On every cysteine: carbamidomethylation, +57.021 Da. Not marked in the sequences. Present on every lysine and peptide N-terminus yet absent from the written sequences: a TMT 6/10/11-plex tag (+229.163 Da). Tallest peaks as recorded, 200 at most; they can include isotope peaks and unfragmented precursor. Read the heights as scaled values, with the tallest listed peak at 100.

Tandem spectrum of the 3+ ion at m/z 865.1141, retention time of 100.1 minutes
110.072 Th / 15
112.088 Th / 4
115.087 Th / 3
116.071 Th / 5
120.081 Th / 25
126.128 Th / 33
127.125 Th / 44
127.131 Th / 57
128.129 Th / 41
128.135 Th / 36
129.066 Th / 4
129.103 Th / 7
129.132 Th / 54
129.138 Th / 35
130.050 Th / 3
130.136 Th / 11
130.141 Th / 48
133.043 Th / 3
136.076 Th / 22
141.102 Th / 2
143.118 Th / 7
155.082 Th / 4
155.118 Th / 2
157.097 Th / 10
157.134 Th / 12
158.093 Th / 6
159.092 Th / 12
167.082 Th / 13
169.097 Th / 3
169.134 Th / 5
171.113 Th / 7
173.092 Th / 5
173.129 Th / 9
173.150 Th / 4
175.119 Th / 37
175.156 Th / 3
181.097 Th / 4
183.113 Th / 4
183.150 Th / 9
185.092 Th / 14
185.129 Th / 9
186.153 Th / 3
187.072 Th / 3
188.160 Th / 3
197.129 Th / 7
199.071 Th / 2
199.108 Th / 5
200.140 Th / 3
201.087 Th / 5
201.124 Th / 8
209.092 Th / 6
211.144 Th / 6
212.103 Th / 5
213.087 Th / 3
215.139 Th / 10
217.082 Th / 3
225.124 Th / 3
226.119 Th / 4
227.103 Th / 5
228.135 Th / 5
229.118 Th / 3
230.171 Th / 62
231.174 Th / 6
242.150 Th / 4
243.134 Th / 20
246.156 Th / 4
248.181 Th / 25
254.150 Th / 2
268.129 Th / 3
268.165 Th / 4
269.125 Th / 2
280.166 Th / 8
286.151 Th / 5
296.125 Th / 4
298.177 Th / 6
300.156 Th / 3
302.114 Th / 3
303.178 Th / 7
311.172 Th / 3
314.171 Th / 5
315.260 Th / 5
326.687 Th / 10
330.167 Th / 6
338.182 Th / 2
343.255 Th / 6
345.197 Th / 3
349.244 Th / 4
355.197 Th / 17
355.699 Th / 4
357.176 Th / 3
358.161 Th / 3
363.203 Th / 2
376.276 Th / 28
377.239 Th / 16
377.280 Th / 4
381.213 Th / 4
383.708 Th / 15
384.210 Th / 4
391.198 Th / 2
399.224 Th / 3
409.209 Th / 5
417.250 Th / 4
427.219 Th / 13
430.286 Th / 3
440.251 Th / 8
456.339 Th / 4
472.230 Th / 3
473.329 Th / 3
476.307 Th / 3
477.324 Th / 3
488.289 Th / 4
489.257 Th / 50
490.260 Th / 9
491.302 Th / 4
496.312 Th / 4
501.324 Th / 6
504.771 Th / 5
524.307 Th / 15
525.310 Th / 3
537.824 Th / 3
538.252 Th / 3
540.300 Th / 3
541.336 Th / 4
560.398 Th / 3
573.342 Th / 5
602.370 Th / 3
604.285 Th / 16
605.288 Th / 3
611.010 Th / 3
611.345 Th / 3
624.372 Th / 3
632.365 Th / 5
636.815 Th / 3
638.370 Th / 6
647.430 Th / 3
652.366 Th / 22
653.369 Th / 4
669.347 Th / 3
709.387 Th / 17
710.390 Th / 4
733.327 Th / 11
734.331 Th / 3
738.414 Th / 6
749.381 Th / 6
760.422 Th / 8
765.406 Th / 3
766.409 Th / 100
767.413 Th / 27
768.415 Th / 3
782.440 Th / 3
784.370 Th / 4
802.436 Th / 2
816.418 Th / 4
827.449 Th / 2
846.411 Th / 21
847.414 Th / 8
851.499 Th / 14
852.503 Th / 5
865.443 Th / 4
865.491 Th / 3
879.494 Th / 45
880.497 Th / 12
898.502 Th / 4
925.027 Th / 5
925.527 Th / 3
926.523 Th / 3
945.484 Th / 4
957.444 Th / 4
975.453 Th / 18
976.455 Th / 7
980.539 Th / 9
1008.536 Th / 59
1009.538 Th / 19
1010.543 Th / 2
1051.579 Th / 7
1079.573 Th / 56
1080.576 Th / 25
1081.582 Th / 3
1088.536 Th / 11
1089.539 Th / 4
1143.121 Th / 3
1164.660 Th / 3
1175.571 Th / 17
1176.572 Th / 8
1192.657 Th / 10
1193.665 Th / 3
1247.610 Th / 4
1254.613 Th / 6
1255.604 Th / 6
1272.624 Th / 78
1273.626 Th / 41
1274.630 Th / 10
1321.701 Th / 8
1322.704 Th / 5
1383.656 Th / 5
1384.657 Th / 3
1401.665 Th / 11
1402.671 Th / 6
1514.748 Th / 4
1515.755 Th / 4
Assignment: FFQGGLEAIEPSLELEDWQR (0.99)
PTMs: only the fixed ones; Elemental formula: C116[13C]4H178N27[15N]O36; Calculated mass: 2592.3063 Da; Precursor mass error: +5.5 ppm; Backbone bonds with an ion: 19 of 19; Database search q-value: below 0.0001; From protein: Cell division protein Ftn2 (Synpcc7942_1943, Q93AK0); Precursor neutral mass: 2592.320 Da; Order taken from the database: none
Peak assignments: y1 (175.119), y2 (303.178), y3 (489.257), y4 (604.285), y5 (733.327), y6 (846.411), y7 (975.453), y8 (1088.536), y9 (1175.571), y10 (1272.624), y10^2 (636.815), y11 (1401.665), y12 (1514.748), b1 (377.239), b2 (524.307), b3 (652.366), b4 (709.387), b5 (766.409), b6 (879.494), b7 (1008.536), b8 (1079.573), b9 (1192.657), b10 (1321.701), y1-NH3 (158.093), y2-NH3 (286.151), y3-NH3 (472.230), y5-H2O^2 (358.161), y7-H2O (957.444), y10-H2O (1254.613), y10-NH3 (1255.604), y11-H2O (1383.656), b5-NH3 (749.381), a1 (349.244), a2 (496.312), a3 (624.372), a5 (738.414), a6 (851.499), a7 (980.539), a8 (1051.579), a9 (1164.660), internal-GL-CO (143.118), internal-PS-CO (157.097), internal-AI-CO (157.134), internal-PS-H2O (167.082), internal-GL (171.113), internal-EA-CO (173.092), internal-SL-CO (173.129), internal-SL-H2O (183.113), internal-PS (185.092), internal-AI (185.129), internal-EP-CO (199.108), internal-EA (201.087), internal-SL (201.124), internal-EP-H2O (209.092), internal-LE-CO (215.139), internal-LE-H2O (225.124), internal-EP (227.103), internal-GGL (228.135), internal-LE (243.134), internal-PSL-H2O (280.166), internal-PSL (298.177), internal-GLE (300.156), internal-DW (302.114), internal-LEA (314.171), internal-SLE (330.167), internal-GGLE (357.176), internal-IEPS (427.219), internal-PSLEL (540.300), internal-PSLELE (669.347), immonium R-NH3 (112.088), immonium F (120.081), immonium W (159.092), cleaved tag (230.171), reporter (126.128), reporter (127.125), reporter (127.131), reporter (128.129), reporter (128.135), reporter (129.132), reporter (129.138), reporter (130.136), reporter (130.141), cleaved tag+i (231.174), y3+i (490.260), b2+i (525.310), y4+i (605.288), b3+i (653.369), b4+i (710.390), y5+i (734.331), b5+i (767.413), b5+2i (768.415), y6+i (847.414), a6+i (852.503), b6+i (880.497), y7+i (976.455), b7+i (1009.538), b7+2i (1010.543), b8+i (1080.576), b8+2i (1081.582), y8+i (1089.539), y9+i (1176.572), b9+i (1193.665), y10+i (1273.626), y10+2i (1274.630), b10+i (1322.704), y11-H2O+i (1384.657), y11+i (1402.671), y12+i (1515.755)

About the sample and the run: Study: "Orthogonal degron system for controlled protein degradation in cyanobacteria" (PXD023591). Species: Synechococcus elongatus PCC 7942 = FACHB-805. Cleaved with trypsin.